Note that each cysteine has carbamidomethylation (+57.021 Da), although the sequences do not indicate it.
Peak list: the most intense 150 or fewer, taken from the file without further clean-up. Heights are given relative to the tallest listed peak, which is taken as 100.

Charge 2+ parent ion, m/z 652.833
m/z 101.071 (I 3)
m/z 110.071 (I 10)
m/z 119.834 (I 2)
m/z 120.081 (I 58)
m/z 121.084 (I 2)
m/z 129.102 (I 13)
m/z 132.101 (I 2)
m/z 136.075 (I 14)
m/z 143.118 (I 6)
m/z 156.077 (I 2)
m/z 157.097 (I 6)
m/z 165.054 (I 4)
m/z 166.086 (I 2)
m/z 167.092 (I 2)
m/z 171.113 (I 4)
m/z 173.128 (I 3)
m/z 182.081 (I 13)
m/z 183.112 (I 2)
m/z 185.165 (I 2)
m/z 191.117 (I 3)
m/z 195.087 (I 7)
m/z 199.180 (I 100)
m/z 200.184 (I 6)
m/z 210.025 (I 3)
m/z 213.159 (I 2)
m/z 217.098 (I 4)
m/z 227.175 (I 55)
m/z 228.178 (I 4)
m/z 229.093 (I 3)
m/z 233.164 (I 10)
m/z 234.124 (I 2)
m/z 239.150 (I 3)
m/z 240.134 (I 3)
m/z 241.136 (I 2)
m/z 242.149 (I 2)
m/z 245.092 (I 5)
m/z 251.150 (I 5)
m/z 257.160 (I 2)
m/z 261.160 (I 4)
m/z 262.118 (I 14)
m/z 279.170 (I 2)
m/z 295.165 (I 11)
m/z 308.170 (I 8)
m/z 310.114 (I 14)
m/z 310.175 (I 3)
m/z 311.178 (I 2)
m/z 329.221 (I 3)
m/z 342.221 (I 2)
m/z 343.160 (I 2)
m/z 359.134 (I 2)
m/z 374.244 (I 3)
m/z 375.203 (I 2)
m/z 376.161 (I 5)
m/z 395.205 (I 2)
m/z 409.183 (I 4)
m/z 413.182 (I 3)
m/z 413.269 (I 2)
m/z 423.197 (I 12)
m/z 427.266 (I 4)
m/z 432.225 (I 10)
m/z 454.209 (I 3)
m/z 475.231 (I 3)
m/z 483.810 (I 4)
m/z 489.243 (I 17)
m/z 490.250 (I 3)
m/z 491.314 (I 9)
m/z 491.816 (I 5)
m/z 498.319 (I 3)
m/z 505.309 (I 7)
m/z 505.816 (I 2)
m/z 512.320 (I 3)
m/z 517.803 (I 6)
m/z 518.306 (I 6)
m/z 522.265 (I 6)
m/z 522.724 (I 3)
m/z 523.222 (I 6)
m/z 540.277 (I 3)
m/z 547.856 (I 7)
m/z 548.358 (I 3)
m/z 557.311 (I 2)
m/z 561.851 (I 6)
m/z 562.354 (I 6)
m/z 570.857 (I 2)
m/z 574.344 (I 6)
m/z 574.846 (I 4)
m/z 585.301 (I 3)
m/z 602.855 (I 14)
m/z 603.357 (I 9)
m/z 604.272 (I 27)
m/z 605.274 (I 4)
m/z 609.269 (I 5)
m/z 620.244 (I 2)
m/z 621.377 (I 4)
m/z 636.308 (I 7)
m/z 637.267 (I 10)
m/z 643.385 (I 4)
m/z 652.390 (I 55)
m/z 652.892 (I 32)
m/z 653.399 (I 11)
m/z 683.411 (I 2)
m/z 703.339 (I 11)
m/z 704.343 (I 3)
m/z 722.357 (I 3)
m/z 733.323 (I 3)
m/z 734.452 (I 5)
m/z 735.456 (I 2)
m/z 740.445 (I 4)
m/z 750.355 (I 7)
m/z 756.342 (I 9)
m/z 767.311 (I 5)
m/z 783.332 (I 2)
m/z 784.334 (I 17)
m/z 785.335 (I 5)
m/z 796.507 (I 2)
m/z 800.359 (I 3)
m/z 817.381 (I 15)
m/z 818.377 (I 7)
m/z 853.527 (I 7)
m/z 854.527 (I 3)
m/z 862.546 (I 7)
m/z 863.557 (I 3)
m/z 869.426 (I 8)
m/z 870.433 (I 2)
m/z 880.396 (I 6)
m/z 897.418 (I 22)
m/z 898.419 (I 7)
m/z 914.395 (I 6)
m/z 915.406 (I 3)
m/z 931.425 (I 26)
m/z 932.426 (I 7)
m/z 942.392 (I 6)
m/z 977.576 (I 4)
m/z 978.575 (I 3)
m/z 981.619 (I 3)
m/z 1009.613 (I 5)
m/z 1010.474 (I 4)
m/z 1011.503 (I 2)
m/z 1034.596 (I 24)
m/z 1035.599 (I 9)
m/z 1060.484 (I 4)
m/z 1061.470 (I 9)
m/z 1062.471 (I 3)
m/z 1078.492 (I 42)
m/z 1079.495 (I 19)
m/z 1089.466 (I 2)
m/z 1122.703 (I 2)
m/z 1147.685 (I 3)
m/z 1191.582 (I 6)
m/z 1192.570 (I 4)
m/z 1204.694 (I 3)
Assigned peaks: immonium H = 110.071; immonium F = 120.081; immonium F isotope = 121.084; immonium Y = 136.075; GH-CO internal = 167.092; y1+ = 182.081; GH internal = 195.087; a2+ = 199.180; a2+ isotope = 200.184; b2+ = 227.175; b2+ isotope = 228.178; NN internal = 229.093; LF-CO internal = 233.164; FN-CO internal = 234.124; HL internal = 251.150; LF internal = 261.160; FN internal = 262.118; y2+ = 295.165; GHL internal = 308.170; DGH internal = 310.114; b3+ = 374.244; LFN internal = 375.203; FNN internal = 376.161; VDGH internal = 409.183; DGHL internal = 423.197; y3+ = 432.225; FNNV internal = 475.231; y4+ = 489.243; y4+ isotope = 490.250; b5-NH3+ = 585.301; y5+ = 604.272; y5+ isotope = 605.274; y6+ = 703.339; y6+ isotope = 704.343; y7-NH3+ = 800.359; y7+ = 817.381; y7+ isotope = 818.377; y8-NH3+ = 914.395; y8-NH3+ isotope = 915.406; y8+ = 931.425; y8+ isotope = 932.426; y9-H2O+ = 1060.484; y9-NH3+ = 1061.470; y9-NH3+ isotope = 1062.471; y9+ = 1078.492; y9+ isotope = 1079.495; y10+ = 1191.582
Peptide: ILFNNVDGHLY
Certainty: secure
Competing matches: -
Modifications: none; Explained intensity: 51%; Protein match: Ubiquitin carboxyl-terminal hydrolase isozyme L1 (UCHL1, P09936); Position in protein: 163-173; Neutral mass: 1303.651 Da

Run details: The sample was taken from Homo sapiens. Sample conditions: material: prefrontal cortex, sarkosyl-insoluble filament extract; clinical group: FTLD-TDP type C; extract: sarkosyl-insoluble, chymotrypsin digest; fraction: 1. Proteins were digested with chymotrypsin. The instrument was Q Exactive Plus, and the fragmentation method was HCD.